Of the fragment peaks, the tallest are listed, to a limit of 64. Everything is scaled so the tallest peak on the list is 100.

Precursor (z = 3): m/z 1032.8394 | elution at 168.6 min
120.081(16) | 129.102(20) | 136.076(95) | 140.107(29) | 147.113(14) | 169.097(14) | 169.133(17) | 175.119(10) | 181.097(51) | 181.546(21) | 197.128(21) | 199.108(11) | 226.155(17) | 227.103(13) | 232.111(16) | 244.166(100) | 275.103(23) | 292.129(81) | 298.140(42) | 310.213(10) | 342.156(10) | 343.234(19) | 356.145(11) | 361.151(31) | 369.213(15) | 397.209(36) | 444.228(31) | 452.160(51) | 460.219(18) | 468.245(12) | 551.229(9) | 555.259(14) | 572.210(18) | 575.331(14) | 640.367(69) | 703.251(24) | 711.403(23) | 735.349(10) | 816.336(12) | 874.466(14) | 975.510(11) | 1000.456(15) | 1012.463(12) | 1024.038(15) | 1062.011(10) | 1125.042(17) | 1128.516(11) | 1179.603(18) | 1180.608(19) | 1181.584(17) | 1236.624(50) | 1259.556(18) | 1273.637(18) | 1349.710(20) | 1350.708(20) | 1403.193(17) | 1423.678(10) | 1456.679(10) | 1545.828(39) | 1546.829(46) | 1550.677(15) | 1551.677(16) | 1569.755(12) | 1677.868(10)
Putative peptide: YQC(+57.02)VK(+58.01)LNDGHFMPVLGFGTYAPAEVPK (prob. 0.70)
Observed mass: 3095.496 Da
Marked peaks:
244.166	y2
136.076	imm Y
292.129	b2
640.367	y6
452.160	b3
1236.624	y12
1546.829	y15 M+1
298.140	internal-PAE
1545.828	y15
397.209	internal-PAEV
711.403	y7
275.103	b2-17
197.128	internal-PV
129.102	y1-18
1350.708	y13 M+1
1349.710	y13
343.234	y3
1180.608	y11 M+1
1179.603	y11
1273.637	y23^2
1403.193	y25^2
169.133	internal-PV-28
226.155	y2-18
1551.677	b12
120.081	imm F
147.113	y1
874.466	y8
169.097	internal-AP
975.510	y9
310.213	internal-PVL
342.156	internal-GHF
551.229	b4

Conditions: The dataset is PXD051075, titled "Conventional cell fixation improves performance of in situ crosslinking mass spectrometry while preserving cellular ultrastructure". Species in the dataset: Escherichia coli and Homo sapiens. For digestion, trypsin was used. MS2 spectra: HCD, acquired on Orbitrap Eclipse.